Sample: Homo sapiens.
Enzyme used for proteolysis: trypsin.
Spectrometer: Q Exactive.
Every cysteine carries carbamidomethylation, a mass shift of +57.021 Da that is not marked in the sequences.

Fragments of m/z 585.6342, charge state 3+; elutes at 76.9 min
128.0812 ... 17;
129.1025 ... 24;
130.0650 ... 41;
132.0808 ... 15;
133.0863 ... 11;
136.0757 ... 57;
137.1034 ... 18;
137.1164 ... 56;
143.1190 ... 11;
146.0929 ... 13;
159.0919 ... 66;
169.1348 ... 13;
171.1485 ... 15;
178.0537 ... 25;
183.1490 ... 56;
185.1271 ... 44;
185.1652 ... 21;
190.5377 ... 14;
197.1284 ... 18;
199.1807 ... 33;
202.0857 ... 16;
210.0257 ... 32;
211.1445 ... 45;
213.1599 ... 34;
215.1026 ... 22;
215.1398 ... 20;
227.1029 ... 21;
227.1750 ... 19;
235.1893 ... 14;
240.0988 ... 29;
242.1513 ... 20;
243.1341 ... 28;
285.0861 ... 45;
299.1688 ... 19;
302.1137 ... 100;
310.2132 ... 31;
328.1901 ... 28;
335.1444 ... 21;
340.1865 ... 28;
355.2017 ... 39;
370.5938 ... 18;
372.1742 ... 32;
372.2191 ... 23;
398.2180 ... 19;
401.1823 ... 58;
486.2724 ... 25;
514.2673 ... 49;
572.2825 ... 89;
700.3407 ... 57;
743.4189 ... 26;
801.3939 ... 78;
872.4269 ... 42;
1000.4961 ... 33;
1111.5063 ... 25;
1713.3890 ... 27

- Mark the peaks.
  185.1271 -> y(1); 299.1688 -> y(2); 572.2825 -> y(4); 700.3407 -> y(5); 801.3939 -> y(6); 872.4269 -> y(7); 1000.4961 -> y(8); 302.1137 -> b(2); 401.1823 -> b(3); 514.2673 -> b(4); 1111.5063 -> y(9)-NH3; 486.2724 -> a(4); 159.0919 -> immonium W

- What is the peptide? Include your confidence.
  #1 WDVLIQQATQCLNR[Label:13C(6)15N(4)]: 99%